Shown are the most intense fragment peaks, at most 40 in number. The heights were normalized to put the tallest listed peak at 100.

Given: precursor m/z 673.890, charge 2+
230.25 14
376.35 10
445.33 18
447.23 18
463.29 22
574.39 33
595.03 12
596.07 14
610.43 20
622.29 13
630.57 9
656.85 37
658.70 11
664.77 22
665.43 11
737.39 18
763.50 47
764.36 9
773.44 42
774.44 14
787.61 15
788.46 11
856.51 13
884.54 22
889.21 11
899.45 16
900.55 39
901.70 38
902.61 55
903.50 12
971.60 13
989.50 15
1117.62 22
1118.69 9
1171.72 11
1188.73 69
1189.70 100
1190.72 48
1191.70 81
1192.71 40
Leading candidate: SK[TMT6plex]EYFSK[TMT6plex], very high, 99%
Elemental formula: C57[13C]8H101N11[15N]2O17
Calculated monoisotopic mass: 1345.7647 Da
Cleavages seen: 6 of 6
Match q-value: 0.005
Precursor neutral mass: 1345.765 Da
Residues whose order the peaks leave open: none
Annotated peaks:
230.25 14 unassigned
376.35 10 y1
445.33 18 b2
447.23 18 unassigned
463.29 22 y2
574.39 33 b3
595.03 12 unassigned
596.07 14 unassigned
610.43 20 y3
622.29 13 unassigned
630.57 9 y6^2
656.85 37 unassigned
658.70 11 unassigned
664.77 22 precursor-H2O^2
665.43 11 unassigned
737.39 18 b4
763.50 47 unassigned
764.36 9 unassigned
773.44 42 y4
774.44 14 y4+i
787.61 15 unassigned
788.46 11 unassigned
856.51 13 a5
884.54 22 b5
889.21 11 unassigned
899.45 16 unassigned
900.55 39 unassigned
901.70 38 unassigned
902.61 55 y5
903.50 12 y5+i
971.60 13 b6
989.50 15 unassigned
1117.62 22 unassigned
1118.69 9 unassigned
1171.72 11 unassigned
1188.73 69 unassigned
1189.70 100 unassigned
1190.72 48 unassigned
1191.70 81 unassigned
1192.71 40 unassigned

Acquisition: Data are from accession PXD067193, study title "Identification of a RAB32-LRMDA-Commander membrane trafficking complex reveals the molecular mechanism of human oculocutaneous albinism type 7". The sample originates from Homo sapiens. Experimental condition: material: GFP-trap pulldown from cultured cells; treatment: GFP-trap pull-down; method: TMT 10plex, high-pH fractionated, SPS-MS3, Proteome Discoverer result file. Enzyme used for proteolysis: trypsin. Tandem mass spectra were obtained by CID. Fragment masses are of low resolution, good to about 0.5 m/z.